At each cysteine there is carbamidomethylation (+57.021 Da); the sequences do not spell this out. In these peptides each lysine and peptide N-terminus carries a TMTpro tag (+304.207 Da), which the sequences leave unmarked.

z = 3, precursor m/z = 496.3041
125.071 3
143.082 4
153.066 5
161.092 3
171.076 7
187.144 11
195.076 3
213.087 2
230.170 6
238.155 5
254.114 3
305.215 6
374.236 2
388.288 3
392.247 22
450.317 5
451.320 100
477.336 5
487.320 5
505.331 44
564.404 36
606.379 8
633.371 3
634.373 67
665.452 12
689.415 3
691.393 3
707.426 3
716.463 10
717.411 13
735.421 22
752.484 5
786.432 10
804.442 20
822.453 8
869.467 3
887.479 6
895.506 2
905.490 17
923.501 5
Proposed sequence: SLETSTIK, almost certain, 99%
Modified residues: only the fixed ones; Elemental formula: C53[13C]14H117N11[15N]4O21; Error: +0.3 ppm; Protein match: RAS protein activator like 1 (Rasal1, D3ZHY9); Residues: 166-173; Taxon: Rattus norvegicus; Measured neutral mass: 1485.890 Da; Order not shown by the fragments: none
Assigned peaks: tag ion = 305.215, b1 = 392.247, y1 = 451.320, a2 = 477.336, b2-18 = 487.320, b2 = 505.331, y2 = 564.404, a3 = 606.379, b3 = 634.373, y3 = 665.452, a4 = 707.426, b4-18 = 717.411, b4 = 735.421, y4 = 752.484, b5-18 = 804.442, b5 = 822.453, a6 = 895.506, b6-18 = 905.490, b6 = 923.501

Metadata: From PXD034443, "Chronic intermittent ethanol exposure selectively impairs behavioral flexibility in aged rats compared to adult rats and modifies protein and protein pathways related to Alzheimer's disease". Taxonomy: Rattus norvegicus. The sample: material: hippocampus; time: young adult (8 weeks old at start); tmt mix: ethanol gavage and water gavage rats; fraction: 4. The enzyme used for digestion was trypsin. Data were collected on Q Exactive HF.